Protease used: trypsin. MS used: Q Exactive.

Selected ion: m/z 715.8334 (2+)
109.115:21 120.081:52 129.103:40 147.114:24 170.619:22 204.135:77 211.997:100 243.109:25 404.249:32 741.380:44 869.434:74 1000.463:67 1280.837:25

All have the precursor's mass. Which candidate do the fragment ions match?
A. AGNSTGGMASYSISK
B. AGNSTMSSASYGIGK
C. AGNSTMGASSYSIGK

Choose C, AGNSTMGASSYSIGK. Ion matches (b and y): 3 for A, 5 for B and 7 for C.

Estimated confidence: high, 99%
Fragment ions:
ion	m/z
y1-H2O	129.103
y1	147.114
y2	204.135
b3	243.109
y4	404.249
y7	741.380
y9	869.434
y10	1000.463